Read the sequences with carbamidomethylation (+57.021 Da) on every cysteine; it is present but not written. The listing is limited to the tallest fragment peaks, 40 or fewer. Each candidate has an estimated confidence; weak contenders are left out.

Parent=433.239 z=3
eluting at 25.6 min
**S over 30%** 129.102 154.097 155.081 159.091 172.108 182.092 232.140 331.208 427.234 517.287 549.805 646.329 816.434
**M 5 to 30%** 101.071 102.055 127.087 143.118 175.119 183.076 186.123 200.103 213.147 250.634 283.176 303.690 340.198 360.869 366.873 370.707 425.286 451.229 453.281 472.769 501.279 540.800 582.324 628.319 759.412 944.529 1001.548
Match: QAPGKGLEWVGR (99%)
Theoretical neutral mass: 1296.6939 Da | Intensity explained: 84% | Measured neutral mass: 1296.695 Da
Interpreted peaks: 101.071 a1, 102.055 immonium E, 127.087 int(PG-CO), 155.081 int(PG), 159.091 immonium W, 172.108 a2, 175.119 y1, 182.092 b2-H2O, 183.076 b2-NH3, 186.123 int(GK), 200.103 b2, 232.140 y2, 250.634 y4-NH3++, 283.176 int(PGK), 331.208 y3, 340.198 int(PGKG), 366.873 y10+++, 427.234 p-H2O+++, 453.281 int(PGKGL), 472.769 y8++, 501.279 y9++, 517.287 y4, 540.800 y10-H2O++, 549.805 y10++, 582.324 int(PGKGLE), 628.319 y5-H2O, 646.329 y5, 759.412 y6, 816.434 y7, 944.529 y8, 1001.548 y9

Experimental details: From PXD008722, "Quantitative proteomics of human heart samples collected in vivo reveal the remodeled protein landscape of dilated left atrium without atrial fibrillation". The sample material stems from Homo sapiens. Experimental condition: material: right atrium biopsy; clinical group: mitral valve regurgitation; fraction: 5. Digestion: trypsin. Run on Q Exactive, fragmented with HCD.